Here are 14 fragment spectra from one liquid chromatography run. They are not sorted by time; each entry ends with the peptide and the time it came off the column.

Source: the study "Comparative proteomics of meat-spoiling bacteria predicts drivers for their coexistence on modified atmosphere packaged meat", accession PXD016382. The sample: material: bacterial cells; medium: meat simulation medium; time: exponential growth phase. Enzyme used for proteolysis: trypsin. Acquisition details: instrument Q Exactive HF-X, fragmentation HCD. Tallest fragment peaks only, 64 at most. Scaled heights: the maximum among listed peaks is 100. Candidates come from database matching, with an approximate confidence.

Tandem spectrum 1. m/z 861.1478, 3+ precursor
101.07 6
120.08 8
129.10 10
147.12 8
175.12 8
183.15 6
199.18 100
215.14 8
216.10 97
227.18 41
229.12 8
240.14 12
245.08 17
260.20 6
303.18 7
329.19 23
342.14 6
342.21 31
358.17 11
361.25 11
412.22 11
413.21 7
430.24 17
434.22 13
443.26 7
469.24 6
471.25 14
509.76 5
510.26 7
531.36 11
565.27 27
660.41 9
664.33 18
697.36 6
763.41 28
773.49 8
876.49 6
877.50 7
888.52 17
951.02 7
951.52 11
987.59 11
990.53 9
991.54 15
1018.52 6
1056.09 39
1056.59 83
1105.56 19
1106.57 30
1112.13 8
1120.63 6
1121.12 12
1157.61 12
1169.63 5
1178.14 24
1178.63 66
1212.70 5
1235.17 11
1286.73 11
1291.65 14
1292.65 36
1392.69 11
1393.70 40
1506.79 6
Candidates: {"LLDEPIEELDKGEIVDIEGLTLK": "confident, 99%"}
Fragment annotation: 147.12: y1 +K, 260.20: y2 +L, 361.25: y3 +T, 531.36: y5 +GL, 660.41: y6 +E, 773.49: y7 +I, 888.52: y8 +D, 987.59: y9 +V, 1286.73: y12 +GEI, 951.02: y17²⁺, 1056.09: y19²⁺ +PI, 227.18: b2 +LL, 342.21: b3 +D, 471.25: b4 +E, 129.10: y1-H2O, 877.50: y16-H2O²⁺, 199.18: a2, 443.26: a4, 342.14: int DEP, 358.17: int LDE, 469.24: int EPIE, 951.52: y17²⁺ isotope, 1056.59: y19²⁺ isotope
Probably co-isolated: TNITWDNIVVMMQR, charge 2, m/z 860.94; its peaks: 175.12: y1, 216.10: b2, 303.18: y2, 329.19: b3, 430.24: b4, 434.22: y3, 565.27: y4, 664.33: y5, 763.41: y6, 876.49: y7, 990.53: y8, 1105.56: y9, 1291.65: y10, 1392.69: y11
RT (min): 61.9

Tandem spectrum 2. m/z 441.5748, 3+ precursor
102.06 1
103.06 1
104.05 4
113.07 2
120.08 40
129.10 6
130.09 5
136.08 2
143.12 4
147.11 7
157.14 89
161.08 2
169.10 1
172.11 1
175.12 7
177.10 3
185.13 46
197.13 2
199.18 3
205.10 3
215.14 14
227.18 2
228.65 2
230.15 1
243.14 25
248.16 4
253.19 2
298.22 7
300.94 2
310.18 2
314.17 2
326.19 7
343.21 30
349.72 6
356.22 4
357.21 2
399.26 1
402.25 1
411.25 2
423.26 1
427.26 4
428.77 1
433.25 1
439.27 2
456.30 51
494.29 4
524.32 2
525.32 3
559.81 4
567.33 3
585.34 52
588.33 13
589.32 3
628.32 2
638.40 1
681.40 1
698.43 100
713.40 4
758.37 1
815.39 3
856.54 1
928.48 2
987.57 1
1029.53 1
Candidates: {"FGMMLRPEITK": "confident, 99%"}
Fragment annotation: 147.11: y1 +K, 248.16: y2 +T, 856.54: y7, 428.77: y7²⁺, 987.57: y8 +M, 494.29: y8²⁺, 559.81: y9²⁺ +M, 588.33: y10²⁺ +G, 205.10: b2 +FG, 129.10: y1-H2O, 130.09: y1-NH3, 230.15: y2-H2O, 177.10: a2, 102.06: immonium E, 104.05: immonium M, 120.08: immonium F
RT (min): 46.3

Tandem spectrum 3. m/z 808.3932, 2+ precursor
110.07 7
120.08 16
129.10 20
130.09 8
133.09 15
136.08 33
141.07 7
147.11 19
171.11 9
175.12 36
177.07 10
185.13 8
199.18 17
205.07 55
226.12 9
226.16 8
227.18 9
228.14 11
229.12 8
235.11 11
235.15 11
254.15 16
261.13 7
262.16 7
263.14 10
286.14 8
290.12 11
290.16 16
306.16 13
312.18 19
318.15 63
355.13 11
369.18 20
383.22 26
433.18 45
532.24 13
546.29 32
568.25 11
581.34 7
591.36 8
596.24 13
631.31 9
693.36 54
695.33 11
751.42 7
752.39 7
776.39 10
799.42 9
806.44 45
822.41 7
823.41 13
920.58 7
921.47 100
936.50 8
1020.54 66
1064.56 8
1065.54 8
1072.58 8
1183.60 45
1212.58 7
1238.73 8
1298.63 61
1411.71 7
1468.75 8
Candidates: {"M[+15.9949]GLDYVDIFYAHR": "confident, 99%"}
Fragment annotation: 175.12: y1 +R, 312.18: y2 +H, 383.22: y3 +A, 546.29: y4 +Y, 693.36: y5 +F, 806.44: y6 +I, 921.47: y7 +D, 1020.54: y8 +V, 1183.60: y9 +Y, 1298.63: y10 +D, 1411.71: y11 +L, 1468.75: y12 +G, 205.07: b2 +M[+15.9949]G, 318.15: b3 +L, 433.18: b4 +D, 596.24: b5 +Y, 141.07: b2-CH4SO, 254.15: b3-CH4SO, 369.18: b4-CH4SO, 532.24: b5-CH4SO, 177.07: a2, 290.16: a3, 568.25: a5, 776.39: prec-CH4SO²⁺, 171.11: int GL, 229.12: int LD, 235.11: int YA, 235.15: int YV-CO, 263.14: int YV, 286.14: int GLD, 110.07: immonium H, 120.08: immonium F, 136.08: immonium Y
RT (min): 55.1

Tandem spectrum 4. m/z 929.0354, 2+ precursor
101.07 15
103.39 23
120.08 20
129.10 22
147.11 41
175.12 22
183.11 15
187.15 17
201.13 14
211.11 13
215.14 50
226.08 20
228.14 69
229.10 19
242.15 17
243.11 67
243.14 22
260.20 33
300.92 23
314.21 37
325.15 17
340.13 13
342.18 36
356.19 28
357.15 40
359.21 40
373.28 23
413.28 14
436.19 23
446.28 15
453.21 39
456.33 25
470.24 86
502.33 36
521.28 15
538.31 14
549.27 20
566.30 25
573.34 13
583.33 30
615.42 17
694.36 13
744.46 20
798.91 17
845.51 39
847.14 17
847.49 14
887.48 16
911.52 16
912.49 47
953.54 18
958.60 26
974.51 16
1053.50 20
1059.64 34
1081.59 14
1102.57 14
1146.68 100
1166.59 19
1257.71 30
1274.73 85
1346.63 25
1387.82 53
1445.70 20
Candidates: {"INNQLQSTLTEIELIK": "confident, 99%"}
Fragment annotation: 147.11: y1 +K, 260.20: y2 +I, 373.28: y3 +L, 502.33: y4 +E, 744.46: y6 +EI, 845.51: y7 +T, 958.60: y8 +L, 1059.64: y9 +T, 1146.68: y10 +S, 1274.73: y11 +Q, 1387.82: y12 +L, 228.14: b2 +IN, 342.18: b3 +N, 470.24: b4 +Q, 583.33: b5 +L, 129.10: y1-H2O, 1257.71: y11-NH3, 211.11: b2-NH3, 325.15: b3-NH3, 453.21: b4-NH3, 566.30: b5-NH3, 694.36: b6-NH3, 187.15: int TL-CO, 215.14: int TL, 229.10: int NN, 242.15: int QL, 243.11: int NQ, 243.14: int EI, 357.15: int NNQ, 101.07: immonium Q
RT (min): 60.6

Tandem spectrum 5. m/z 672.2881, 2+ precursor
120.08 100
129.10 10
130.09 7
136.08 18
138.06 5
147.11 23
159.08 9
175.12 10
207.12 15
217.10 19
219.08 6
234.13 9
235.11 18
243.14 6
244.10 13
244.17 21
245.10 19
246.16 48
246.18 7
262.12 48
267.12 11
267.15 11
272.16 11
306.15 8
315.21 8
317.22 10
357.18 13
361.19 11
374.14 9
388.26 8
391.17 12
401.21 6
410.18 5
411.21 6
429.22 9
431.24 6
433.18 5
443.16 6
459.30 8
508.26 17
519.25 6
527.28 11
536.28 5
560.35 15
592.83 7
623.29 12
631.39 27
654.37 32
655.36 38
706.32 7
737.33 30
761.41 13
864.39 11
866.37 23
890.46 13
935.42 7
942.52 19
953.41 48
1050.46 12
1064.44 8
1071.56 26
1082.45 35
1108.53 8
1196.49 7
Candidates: {"FNESENDFDAR": "confident, 99%"}
Fragment annotation: 175.12: y1 +R, 246.16: y2 +A, 361.19: y3 +D, 508.26: y4 +F, 623.29: y5 +D, 737.33: y6 +N, 866.37: y7 +E, 953.41: y8 +S, 1082.45: y9 +E, 1196.49: y10 +N, 262.12: b2 +FN, 391.17: b3 +E, 1064.44: y9-H2O, 245.10: b2-NH3, 374.14: b3-NH3, 234.13: a2, 244.10: int NE, 120.08: immonium F
Probably co-isolated: YAAM[+15.9949]EGVDETIK, charge 2, m/z 671.82; its peaks: 147.11: y1, 235.11: b2, 306.15: b3, 761.41: y7, 890.46: y8, 1108.53: y10
RT (min): 35.5

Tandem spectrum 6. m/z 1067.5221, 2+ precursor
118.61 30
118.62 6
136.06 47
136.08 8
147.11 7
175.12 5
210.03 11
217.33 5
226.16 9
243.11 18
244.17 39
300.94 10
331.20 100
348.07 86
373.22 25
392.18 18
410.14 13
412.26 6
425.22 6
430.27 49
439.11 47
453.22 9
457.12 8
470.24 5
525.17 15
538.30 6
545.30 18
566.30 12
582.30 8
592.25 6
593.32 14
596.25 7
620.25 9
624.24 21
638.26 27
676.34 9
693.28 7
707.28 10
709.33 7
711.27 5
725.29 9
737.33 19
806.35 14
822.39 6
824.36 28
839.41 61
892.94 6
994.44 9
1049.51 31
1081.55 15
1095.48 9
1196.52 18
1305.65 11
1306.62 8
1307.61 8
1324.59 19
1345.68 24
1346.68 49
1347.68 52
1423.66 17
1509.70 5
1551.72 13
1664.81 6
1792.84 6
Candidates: {"GNAVGALQVQTTGDNDGYPTR": "confident, 99%"}
Fragment annotation: 175.12: y1 +R, 373.22: y3 +PT, 994.44: y9, 1095.48: y10 +T, 1196.52: y11 +T, 1324.59: y12 +Q, 1423.66: y13 +V, 1551.72: y14 +Q, 1664.81: y15 +L, 243.11: b3 +GNA, 470.24: b6 +VGA, 453.22: b6-NH3, 566.30: b7-NH3, 136.08: immonium Y
RT (min): 41.8

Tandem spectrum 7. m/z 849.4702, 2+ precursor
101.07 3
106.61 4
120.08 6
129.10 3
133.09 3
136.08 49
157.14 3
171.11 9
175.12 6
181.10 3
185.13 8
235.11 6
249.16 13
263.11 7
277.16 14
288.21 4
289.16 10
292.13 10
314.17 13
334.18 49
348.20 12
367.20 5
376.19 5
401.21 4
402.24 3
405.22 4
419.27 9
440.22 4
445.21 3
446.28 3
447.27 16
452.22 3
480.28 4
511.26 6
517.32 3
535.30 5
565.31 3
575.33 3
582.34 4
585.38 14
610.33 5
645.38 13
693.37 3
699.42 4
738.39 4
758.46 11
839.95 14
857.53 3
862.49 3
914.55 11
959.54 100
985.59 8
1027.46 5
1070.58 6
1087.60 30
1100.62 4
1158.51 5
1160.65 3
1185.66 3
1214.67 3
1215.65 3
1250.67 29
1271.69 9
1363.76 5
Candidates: {"LAELGNDAGVIGAASLAR": "confident, 99%"}
Fragment annotation: 175.12: y1 +R, 446.28: y4 +SLA, 517.32: y5 +A, 645.38: y7 +GA, 758.46: y8 +I, 857.53: y9 +V, 914.55: y10 +G, 985.59: y11 +A, 1100.62: y12 +D, 1214.67: y13 +N, 1271.69: y14 +G, 185.13: b2 +LA, 314.17: b3 +E, 157.14: a2
Probably co-isolated: VAYLYQPYNPSILR, charge 2, m/z 848.96; its peaks: 171.11: b2, 288.21: y2, 334.18: b3, 447.27: b4, 585.38: y5, 610.33: b5, 699.42: y6, 738.39: b6, 862.49: y7, 959.54: y8, 1087.60: y9, 1250.67: y10, 1363.76: y11
RT (min): 53.4

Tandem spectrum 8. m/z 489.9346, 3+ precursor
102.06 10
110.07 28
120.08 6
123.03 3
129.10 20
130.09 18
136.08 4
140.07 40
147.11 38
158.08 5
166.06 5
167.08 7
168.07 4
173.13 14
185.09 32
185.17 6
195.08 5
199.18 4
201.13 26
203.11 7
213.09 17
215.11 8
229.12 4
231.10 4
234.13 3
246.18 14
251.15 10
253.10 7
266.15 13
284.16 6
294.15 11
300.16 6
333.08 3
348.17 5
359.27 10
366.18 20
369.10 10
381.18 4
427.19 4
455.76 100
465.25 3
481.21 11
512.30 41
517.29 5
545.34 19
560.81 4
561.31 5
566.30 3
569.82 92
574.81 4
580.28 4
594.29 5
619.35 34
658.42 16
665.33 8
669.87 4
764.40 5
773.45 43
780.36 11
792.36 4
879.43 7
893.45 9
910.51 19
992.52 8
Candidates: {"ETVDIHDLGELVK": "confident, 99%"}
Fragment annotation: 147.11: y1 +K, 246.18: y2 +V, 359.27: y3 +L, 545.34: y5 +GE, 658.42: y6 +L, 773.45: y7 +D, 910.51: y8 +H, 455.76: y8²⁺, 512.30: y9²⁺ +I, 569.82: y10²⁺ +D, 619.35: y11²⁺ +V, 669.87: y12²⁺ +T, 231.10: b2 +ET, 129.10: y1-H2O, 130.09: y1-NH3, 560.81: y10-H2O²⁺, 213.09: b2-H2O, 427.19: b4-H2O, 792.36: b7-H2O, 102.06: a1, 203.11: a2, 173.13: int TV-CO, 201.13: int TV, 215.11: int VD, 229.12: int DI, 251.15: int IH, 253.10: int HD, 300.16: int LGE, 366.18: int DIH, 465.25: int VDIH, 481.21: int DIHD, 110.07: immonium H, 561.31: y10-H2O²⁺ isotope
RT (min): 52.5

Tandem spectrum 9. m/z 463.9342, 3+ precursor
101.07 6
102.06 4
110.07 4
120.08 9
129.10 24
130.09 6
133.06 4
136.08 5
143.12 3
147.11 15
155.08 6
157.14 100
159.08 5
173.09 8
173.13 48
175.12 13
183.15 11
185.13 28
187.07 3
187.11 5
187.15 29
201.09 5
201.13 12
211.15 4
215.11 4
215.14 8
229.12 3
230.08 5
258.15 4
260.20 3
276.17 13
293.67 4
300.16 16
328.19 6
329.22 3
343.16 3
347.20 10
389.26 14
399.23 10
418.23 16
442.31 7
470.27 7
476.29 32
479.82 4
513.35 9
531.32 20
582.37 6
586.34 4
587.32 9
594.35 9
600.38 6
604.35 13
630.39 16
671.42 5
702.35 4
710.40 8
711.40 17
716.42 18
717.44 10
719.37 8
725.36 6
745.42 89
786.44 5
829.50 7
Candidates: {"KSIIASADQSLTR": "confident, 99%"}
Fragment annotation: 175.12: y1 +R, 276.17: y2 +T, 389.26: y3 +L, 476.29: y4 +S, 604.35: y5 +Q, 719.37: y6 +D, 329.22: b3 +KSI, 442.31: b4 +I, 513.35: b5 +A, 600.38: b6 +S, 671.42: b7 +A, 786.44: b8 +D, 586.34: y5-H2O, 587.32: y5-NH3, 293.67: y5-H2O²⁺, 702.35: y6-NH3, 582.37: b6-H2O, 101.07: immonium Q
RT (min): 39.2

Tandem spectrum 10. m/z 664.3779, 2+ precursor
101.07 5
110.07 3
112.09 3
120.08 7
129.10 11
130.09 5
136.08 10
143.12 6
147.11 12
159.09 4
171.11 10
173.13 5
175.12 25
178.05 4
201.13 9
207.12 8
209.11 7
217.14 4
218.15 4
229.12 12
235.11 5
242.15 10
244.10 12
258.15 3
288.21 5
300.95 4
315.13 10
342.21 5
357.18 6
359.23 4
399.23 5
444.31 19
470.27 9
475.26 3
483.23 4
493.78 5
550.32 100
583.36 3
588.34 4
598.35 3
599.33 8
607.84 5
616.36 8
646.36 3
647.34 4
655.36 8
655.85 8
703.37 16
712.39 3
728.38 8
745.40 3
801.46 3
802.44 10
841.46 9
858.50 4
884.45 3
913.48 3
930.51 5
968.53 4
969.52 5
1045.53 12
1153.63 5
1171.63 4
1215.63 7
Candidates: {"LDLQLEGDLRR": "confident, 99%"}
Fragment annotation: 175.12: y1 +R, 444.31: y3 +LR, 616.36: y5 +GD, 745.40: y6 +E, 858.50: y7 +L, 493.78: y8²⁺ +Q, 550.32: y9²⁺ +L, 607.84: y10²⁺ +D, 229.12: b2 +LD, 342.21: b3 +L, 470.27: b4 +Q, 583.36: b5 +L, 712.39: b6 +E, 884.45: b8 +GD, 1153.63: b10 +LR, 598.35: y5-H2O, 599.33: y5-NH3, 728.38: y6-NH3, 841.46: y7-NH3, 968.53: y8-H2O, 969.52: y8-NH3, 201.13: a2, 655.36: prec-H2O²⁺, 242.15: int LQ, 357.18: int DLQ, 101.07: immonium Q, 112.09: immonium R-NH3
RT (min): 45.6

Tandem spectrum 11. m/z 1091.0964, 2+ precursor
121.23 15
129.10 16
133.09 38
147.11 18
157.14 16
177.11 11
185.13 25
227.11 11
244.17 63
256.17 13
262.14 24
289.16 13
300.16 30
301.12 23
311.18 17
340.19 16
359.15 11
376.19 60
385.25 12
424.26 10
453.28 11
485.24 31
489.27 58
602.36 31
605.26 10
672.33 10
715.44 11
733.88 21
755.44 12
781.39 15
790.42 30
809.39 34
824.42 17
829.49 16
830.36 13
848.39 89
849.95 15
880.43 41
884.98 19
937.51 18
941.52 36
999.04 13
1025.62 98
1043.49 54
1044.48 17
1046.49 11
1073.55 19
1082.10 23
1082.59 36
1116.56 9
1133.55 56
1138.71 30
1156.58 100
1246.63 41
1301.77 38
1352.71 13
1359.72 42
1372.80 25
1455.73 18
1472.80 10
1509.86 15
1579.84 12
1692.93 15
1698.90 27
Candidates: {"LADIGSDHAYLPVNLLLNDK": "confident, 99%"}
Fragment annotation: 147.11: y1 +K, 262.14: y2 +D, 376.19: y3 +N, 489.27: y4 +L, 602.36: y5 +L, 715.44: y6 +L, 829.49: y7 +N, 1025.62: y9 +PV, 1138.71: y10 +L, 1301.77: y11 +Y, 1372.80: y12 +A, 1509.86: y13 +H, 755.44: y13²⁺, 884.98: y16²⁺ +GSD, 941.52: y17²⁺ +I, 999.04: y18²⁺ +D, 185.13: b2 +LA, 300.16: b3 +D, 672.33: b7, 809.39: b8 +H, 880.43: b9 +A, 1043.49: b10 +Y, 1156.58: b11 +L, 1352.71: b13 +PV, 733.88: b14²⁺ +N, 1579.84: b15 +L, 790.42: b15²⁺, 1692.93: b16 +L, 129.10: y1-H2O, 157.14: a2, 781.39: a8, 1082.10: prec-H2O²⁺, 1082.59: prec-NH3²⁺, 311.18: int PVN, 424.26: int LPVN
Probably co-isolated: ALANDPEILISDEATSALDPK, charge 2, m/z 1092.07; its peaks: 244.17: y2, 256.17: b3, 485.24: b5, 824.42: b8, 937.51: b9, 1133.55: y11, 1246.63: y12, 1359.72: y13, 1472.80: y14, 1698.90: y16
RT (min): 59.2

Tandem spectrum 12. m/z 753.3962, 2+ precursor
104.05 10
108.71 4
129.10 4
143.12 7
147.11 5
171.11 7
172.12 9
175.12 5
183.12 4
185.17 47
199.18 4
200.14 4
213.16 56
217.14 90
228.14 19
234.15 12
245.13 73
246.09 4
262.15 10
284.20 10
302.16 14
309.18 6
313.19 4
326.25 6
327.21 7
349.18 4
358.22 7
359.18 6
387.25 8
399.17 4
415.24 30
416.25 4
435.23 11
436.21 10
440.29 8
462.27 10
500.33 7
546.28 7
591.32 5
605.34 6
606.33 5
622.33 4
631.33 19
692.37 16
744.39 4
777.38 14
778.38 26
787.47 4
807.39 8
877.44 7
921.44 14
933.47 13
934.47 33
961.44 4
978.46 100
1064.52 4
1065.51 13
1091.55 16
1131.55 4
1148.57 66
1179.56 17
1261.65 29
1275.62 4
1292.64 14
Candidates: {"MIIGIGNDTESISR": "confident, 99%"}
Fragment annotation: 175.12: y1 +R, 262.15: y2 +S, 462.27: y4 +SI, 591.32: y5 +E, 692.37: y6 +T, 807.39: y7 +D, 921.44: y8 +N, 978.46: y9 +G, 1091.55: y10 +I, 546.28: y10²⁺, 1148.57: y11 +G, 1261.65: y12 +I, 631.33: y12²⁺, 245.13: b2 +MI, 358.22: b3 +I, 415.24: b4 +G, 1131.55: b11, 961.44: y9-NH3, 622.33: y12-H2O²⁺, 217.14: a2, 387.25: a4, 744.39: prec-H2O²⁺, 143.12: int IG-CO, 171.11: int IG, 228.14: int GIG, 284.20: int IIG, 104.05: immonium M
Probably co-isolated: IVLNMGVGDAVSNSK, charge 2, m/z 752.40; its peaks: 147.11: y1, 213.16: b2, 234.15: y2, 326.25: b3, 435.23: y4, 440.29: b4, 605.34: y6, 777.38: y8, 933.47: y10, 1064.52: y11
RT (min): 48.9

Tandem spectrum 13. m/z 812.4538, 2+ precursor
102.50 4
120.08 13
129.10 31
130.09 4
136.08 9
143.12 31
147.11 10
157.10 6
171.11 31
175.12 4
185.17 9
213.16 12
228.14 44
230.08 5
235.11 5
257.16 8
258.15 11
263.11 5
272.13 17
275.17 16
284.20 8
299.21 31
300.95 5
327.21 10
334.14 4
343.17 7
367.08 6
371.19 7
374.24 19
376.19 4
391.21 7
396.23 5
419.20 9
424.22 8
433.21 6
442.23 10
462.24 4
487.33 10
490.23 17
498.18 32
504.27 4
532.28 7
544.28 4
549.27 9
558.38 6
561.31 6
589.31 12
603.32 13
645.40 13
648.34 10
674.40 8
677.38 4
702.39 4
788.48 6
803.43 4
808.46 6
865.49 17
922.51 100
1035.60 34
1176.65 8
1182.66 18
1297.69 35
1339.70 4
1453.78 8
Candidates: {"AVGVDFIGGYSALVQK": "confident, 99%"}
Fragment annotation: 147.11: y1 +K, 275.17: y2 +Q, 374.24: y3 +V, 487.33: y4 +L, 645.40: y6 +SA, 808.46: y7 +Y, 865.49: y8 +G, 922.51: y9 +G, 1035.60: y10 +I, 1182.66: y11 +F, 1297.69: y12 +D, 1453.78: y14 +GV, 171.11: b2 +AV, 228.14: b3 +G, 327.21: b4 +V, 442.23: b5 +D, 589.31: b6 +F, 702.39: b7 +I, 129.10: y1-H2O, 130.09: y1-NH3, 257.16: y2-H2O, 258.15: y2-NH3, 424.22: b5-H2O, 143.12: a2, 299.21: a4, 561.31: a6, 674.40: a7, 157.10: int VG, 185.17: int LV-CO, 213.16: int LV, 235.11: int DF-CO, 263.11: int DF, 272.13: int GVD, 284.20: int ALV, 376.19: int DFI, 419.20: int GVDF, 433.21: int DFIG, 120.08: immonium F, 136.08: immonium Y
RT (min): 57.2

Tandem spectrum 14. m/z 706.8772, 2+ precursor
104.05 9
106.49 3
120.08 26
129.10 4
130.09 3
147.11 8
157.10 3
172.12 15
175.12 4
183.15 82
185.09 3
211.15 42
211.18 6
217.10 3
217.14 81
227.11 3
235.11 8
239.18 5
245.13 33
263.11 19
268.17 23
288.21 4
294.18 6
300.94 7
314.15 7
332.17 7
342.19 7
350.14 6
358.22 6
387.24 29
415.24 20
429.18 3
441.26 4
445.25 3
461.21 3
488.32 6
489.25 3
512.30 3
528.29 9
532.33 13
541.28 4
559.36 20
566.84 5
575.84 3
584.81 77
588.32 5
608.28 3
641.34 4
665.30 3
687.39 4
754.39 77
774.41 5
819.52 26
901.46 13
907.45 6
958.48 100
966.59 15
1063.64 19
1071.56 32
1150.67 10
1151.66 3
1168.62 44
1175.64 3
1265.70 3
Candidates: {"MLPLGFPESFFK": "confident, 99%"}
Fragment annotation: 147.11: y1 +K, 294.18: y2 +F, 441.26: y3 +F, 528.29: y4 +S, 754.39: y6 +PE, 901.46: y7 +F, 958.48: y8 +G, 1071.56: y9 +L, 1168.62: y10 +P, 584.81: y10²⁺, 245.13: b2 +ML, 342.19: b3 +P, 512.30: b5 +LG, 129.10: y1-H2O, 130.09: y1-NH3, 217.14: a2, 183.15: int LP-CO, 211.15: int LP, 217.10: int SF-H2O, 227.11: int PE, 235.11: int SF, 268.17: int PLG, 415.24: int PLGF, 461.21: int FPES, 608.28: int PESFF, 104.05: immonium M, 120.08: immonium F
RT (min): 65.6